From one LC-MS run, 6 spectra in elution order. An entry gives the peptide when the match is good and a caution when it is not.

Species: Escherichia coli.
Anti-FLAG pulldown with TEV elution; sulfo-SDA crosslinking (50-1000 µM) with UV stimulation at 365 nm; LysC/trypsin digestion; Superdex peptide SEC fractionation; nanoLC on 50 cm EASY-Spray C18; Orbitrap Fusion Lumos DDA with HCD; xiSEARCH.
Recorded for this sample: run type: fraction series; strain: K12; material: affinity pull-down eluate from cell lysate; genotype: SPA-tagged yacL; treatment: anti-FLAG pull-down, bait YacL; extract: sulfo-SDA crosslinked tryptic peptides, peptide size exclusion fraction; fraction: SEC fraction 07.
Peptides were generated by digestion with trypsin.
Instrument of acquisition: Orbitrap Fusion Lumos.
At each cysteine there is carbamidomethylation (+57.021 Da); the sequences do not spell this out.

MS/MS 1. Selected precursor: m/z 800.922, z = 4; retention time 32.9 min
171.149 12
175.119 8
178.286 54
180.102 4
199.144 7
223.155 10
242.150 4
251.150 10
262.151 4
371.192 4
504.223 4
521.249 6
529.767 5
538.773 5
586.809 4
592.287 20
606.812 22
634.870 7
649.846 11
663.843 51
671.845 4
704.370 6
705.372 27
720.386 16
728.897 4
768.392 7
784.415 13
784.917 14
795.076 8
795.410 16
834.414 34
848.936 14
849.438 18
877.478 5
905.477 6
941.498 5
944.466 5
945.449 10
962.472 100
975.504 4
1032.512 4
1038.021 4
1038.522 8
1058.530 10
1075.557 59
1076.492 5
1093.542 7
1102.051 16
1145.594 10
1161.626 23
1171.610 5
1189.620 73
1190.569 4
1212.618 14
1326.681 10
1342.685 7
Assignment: unassigned

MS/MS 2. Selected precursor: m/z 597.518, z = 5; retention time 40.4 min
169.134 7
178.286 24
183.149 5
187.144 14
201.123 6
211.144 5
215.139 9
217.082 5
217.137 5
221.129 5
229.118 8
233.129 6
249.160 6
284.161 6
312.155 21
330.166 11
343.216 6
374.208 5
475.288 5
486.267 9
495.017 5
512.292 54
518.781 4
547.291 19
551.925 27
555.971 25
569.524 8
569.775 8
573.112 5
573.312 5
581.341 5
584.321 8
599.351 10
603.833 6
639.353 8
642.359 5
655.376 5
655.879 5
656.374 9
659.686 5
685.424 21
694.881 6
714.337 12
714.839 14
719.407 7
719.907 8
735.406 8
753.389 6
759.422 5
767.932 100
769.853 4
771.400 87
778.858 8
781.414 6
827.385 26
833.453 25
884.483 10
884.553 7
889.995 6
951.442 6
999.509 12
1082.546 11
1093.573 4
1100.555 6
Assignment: unidentified

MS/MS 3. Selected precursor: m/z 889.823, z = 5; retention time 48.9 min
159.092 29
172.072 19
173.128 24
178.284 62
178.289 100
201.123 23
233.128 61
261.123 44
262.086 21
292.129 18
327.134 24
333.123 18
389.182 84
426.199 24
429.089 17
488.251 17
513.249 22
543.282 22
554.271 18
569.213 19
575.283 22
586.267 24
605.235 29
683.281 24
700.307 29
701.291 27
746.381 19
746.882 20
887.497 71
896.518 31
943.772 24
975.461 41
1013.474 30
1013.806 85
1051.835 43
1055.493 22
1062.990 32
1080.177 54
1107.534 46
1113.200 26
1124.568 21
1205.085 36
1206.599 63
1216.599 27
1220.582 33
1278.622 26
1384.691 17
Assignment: unknown

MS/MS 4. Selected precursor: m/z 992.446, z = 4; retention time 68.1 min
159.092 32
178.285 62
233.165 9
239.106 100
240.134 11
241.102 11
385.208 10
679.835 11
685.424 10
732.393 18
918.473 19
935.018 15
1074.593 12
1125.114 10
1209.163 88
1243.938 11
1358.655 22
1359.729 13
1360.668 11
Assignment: unassigned

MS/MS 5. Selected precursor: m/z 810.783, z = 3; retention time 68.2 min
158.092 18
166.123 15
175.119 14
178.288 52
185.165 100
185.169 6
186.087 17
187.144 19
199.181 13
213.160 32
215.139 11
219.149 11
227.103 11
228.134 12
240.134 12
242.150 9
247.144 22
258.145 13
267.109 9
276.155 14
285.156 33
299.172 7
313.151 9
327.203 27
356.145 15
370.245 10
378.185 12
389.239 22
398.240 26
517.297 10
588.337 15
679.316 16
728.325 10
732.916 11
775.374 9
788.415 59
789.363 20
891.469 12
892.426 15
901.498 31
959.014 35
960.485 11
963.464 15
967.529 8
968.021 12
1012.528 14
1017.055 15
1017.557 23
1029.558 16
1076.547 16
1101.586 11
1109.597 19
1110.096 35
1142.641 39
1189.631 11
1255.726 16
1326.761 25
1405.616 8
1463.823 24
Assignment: no reliable match

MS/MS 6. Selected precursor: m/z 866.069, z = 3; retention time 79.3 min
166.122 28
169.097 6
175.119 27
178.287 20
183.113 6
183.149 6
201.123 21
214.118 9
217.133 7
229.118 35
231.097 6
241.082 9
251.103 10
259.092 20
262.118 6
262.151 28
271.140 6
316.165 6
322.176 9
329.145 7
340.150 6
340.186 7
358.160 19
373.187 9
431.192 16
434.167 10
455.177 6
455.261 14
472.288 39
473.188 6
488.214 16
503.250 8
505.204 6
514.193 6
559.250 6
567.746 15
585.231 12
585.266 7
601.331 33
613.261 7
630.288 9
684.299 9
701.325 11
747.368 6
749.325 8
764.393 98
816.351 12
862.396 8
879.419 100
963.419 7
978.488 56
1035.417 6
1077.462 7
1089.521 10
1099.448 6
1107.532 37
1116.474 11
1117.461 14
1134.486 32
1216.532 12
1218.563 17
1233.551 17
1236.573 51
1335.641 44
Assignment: unassigned